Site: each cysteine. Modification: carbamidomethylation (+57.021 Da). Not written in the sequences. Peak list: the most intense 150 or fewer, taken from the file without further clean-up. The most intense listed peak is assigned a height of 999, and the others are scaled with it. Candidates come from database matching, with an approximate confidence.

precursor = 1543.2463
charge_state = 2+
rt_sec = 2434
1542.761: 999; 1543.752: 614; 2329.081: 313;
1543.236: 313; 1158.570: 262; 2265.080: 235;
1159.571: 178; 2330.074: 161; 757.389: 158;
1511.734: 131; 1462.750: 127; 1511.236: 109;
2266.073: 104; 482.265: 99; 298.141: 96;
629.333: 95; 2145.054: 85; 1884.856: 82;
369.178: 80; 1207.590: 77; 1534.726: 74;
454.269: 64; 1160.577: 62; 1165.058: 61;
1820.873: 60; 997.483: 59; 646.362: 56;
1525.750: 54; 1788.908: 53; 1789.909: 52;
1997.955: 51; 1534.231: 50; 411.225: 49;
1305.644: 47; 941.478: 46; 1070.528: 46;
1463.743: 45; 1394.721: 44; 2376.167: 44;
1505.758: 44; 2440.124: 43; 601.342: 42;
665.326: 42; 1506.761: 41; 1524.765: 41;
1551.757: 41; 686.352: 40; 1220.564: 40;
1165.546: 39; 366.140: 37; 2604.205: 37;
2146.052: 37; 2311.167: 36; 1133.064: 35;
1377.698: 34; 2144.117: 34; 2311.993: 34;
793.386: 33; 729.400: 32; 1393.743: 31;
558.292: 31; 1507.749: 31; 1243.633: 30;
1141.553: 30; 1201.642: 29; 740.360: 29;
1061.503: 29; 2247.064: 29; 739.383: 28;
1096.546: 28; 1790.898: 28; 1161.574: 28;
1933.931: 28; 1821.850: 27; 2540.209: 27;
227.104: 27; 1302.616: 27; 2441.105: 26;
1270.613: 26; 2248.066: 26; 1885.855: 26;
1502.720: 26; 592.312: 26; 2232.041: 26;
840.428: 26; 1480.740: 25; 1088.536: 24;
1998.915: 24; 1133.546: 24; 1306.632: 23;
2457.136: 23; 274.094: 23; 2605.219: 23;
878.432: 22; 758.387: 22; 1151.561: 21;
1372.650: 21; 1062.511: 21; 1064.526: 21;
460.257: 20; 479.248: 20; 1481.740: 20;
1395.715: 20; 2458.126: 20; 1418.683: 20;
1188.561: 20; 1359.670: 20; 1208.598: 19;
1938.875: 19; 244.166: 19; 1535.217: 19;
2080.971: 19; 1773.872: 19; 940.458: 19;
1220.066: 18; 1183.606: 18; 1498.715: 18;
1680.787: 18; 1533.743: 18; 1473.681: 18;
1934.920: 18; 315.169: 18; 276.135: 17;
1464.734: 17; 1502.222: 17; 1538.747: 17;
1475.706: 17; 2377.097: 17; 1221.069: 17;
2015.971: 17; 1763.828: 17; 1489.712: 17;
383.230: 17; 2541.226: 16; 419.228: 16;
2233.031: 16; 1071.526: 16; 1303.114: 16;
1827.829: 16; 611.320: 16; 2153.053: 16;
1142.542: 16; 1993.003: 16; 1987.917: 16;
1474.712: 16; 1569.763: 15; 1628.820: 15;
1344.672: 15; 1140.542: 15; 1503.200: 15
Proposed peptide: APEALFQPSFLGM(ox)ESSGIHETTFNSIMK, 0.99
PTMs: oxidation on M13
Precursor error: +6.7 ppm
Intensity explained: 41%
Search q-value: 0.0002
Precursor neutral mass: 3084.478 Da
Fragment ions:
592.312: y5
739.383: y6 +F
840.428: y7 +T
1070.528: y9 +ET
1207.590: y10 +H
1377.698: y12 +GI
1551.757: y14 +SS
1680.787: y15 +E
1827.829: y16 +M(ox)
1884.856: y17 +G
1997.955: y18 +L
2232.041: y20 +SF
2329.081: y21 +P
1165.058: y21^2
2457.136: y22 +Q
2604.205: y23 +F
1302.616: y23^2
298.141: b3 +APE
369.178: b4 +A
482.265: b5 +L
629.333: b6 +F
757.389: b7 +Q
941.478: b9 +PS
1088.536: b10 +F
1201.642: b11 +L
2015.971: b19
460.257: y4-H2O
1359.670: y12-H2O
1533.743: y14-H2O
1763.828: y16-CH4SO
1933.931: y18-CH4SO
2440.124: y22-NH3
1220.066: y22-H2O^2
1220.564: y22-NH3^2
1270.613: y23-CH4SO^2
1498.715: y27-H2O^2
611.320: b6-H2O
740.360: b7-NH3
1183.606: b11-H2O
1998.915: b19-NH3
1165.546: b22-NH3^2
454.269: a5
729.400: a7
1511.236: precursor-CH4SO^2
1534.231: precursor-H2O^2
1543.236: precursor^2
227.104: PE internal
276.135: FQ internal
315.169: NSI internal
411.225: PEAL internal
558.292: PEALF internal
686.352: PEALFQ internal
758.387: b7 M+1
1071.526: y9 M+1
1208.598: y10 M+1
1221.069: y22-NH3^2 M+1
1303.114: y23^2 M+1
1511.734: precursor-CH4SO^2 M+1
1534.726: precursor-H2O^2 M+1
1535.217: precursor-H2O^2 M+2
1885.855: y17 M+1
1934.920: y18-CH4SO M+1
2233.031: y20 M+1
2330.074: y21 M+1
2458.126: y22 M+1
2605.219: y23 M+1

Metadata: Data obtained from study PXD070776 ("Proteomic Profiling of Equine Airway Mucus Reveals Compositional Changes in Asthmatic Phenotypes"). Sample organism: Equus caballus. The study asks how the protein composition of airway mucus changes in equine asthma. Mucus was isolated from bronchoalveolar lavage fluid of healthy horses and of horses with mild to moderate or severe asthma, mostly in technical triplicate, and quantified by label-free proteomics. Digest: trypsin. Fragmentation was carried out by HCD, with Q Exactive HF as the instrument.